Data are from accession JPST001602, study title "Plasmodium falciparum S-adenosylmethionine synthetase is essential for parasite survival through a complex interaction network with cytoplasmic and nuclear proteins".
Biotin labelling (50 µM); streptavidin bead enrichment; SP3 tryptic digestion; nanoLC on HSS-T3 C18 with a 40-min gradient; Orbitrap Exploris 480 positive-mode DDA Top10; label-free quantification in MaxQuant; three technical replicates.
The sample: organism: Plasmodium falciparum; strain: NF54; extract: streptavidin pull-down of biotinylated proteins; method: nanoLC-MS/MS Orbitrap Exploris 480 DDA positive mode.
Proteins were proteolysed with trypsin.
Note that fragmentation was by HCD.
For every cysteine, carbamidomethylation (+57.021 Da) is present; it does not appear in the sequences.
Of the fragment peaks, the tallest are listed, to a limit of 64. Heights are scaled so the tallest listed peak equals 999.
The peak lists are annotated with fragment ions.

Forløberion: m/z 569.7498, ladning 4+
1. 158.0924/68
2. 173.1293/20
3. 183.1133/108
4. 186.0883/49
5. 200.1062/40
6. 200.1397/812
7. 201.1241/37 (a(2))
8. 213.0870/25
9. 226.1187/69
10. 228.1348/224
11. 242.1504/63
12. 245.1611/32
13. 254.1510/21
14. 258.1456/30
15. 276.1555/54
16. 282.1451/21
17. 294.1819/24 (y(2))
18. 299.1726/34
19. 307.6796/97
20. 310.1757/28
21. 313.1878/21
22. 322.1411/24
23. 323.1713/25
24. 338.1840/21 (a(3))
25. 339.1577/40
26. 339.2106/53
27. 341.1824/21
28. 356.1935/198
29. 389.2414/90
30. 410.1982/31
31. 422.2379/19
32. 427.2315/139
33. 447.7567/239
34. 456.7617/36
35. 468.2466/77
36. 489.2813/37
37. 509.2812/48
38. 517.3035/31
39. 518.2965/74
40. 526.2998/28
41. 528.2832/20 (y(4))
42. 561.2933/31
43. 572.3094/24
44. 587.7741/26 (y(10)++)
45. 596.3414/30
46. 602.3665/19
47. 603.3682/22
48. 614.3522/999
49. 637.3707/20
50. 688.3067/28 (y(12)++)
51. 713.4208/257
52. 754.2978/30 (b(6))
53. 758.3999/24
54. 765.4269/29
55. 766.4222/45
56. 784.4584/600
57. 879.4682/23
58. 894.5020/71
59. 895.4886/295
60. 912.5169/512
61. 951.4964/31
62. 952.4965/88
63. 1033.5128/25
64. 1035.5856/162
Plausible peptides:
* DLHNCNFSNSSDKNDSFFK (90%)
PTMs: only the fixed ones
Elemental formula: C96H138N28O35S
Theoretical neutral mass: 2274.9600 Da
Explained intensity: 3%
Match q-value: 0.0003
Precursor neutral mass: 2274.970 Da
Order not shown by the fragments: D1-N6, S8-N9, S10-D15, S16-F17, F18-K19
Probable second peptide in the scan: NLQAVPQIEK (2+, m/z 570.33): b(2) 228.1348, y(2) 276.1555, b(3) 356.1935, y(3) 389.2414, b(4) 427.2315, y(4) 517.3035, b(5) 526.2998, y(5) 614.3522, y(6) 713.4208, y(7) 784.4584, y(8) 912.5169